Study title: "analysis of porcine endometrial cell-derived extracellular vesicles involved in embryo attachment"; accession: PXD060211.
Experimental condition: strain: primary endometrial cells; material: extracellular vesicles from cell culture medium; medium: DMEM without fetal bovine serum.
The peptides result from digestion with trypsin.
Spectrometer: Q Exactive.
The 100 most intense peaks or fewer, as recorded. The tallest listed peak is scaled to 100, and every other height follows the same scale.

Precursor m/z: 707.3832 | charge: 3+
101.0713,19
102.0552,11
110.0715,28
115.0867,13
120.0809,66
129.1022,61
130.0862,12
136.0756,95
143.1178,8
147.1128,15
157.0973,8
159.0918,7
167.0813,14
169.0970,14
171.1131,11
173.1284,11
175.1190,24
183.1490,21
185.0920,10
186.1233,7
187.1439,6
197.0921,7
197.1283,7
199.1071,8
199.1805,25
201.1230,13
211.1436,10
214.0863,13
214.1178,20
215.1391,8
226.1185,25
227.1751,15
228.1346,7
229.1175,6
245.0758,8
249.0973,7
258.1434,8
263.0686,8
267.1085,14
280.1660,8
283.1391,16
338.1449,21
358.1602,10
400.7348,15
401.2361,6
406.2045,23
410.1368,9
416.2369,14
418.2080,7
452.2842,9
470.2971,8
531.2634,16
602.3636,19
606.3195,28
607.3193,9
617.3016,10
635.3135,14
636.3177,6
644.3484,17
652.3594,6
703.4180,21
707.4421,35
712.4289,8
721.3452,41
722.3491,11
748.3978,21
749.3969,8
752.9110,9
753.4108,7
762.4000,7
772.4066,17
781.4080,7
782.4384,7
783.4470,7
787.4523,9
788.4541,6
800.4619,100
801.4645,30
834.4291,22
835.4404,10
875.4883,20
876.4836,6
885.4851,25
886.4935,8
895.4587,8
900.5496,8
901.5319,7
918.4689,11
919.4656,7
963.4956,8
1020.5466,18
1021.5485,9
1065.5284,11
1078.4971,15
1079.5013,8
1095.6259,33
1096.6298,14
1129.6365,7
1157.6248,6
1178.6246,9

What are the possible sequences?
1) LKLDELYPQGYPTSLVQR (very high, 98%)

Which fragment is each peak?
immonium Q = 101.07, immonium E = 102.06, immonium Y = 136.08, y1 = 175.12, internal-PQG = 283.14, internal-LDE = 358.16, y7++ = 400.73, y7++ isotope = 401.24, b4-H2O = 452.28, b4 = 470.30, y5 = 602.36, b6 = 712.43, y7 = 800.46, y7 isotope = 801.46, b7 = 875.49, b7 isotope = 876.48, y9 = 1020.55, y9 isotope = 1021.55, b10 = 1157.62
Further peaks fit a co-eluting peptide: EHAPSIIFM(+15.99)DEIDSIGSSR, 3+, precursor 707.34. Ions: b2 = 267.11, b3 = 338.14, y4 = 406.20, y6 = 606.32, b6 = 635.31, y7 = 721.35, b7 = 748.40, y8 = 834.43, y10 = 1078.50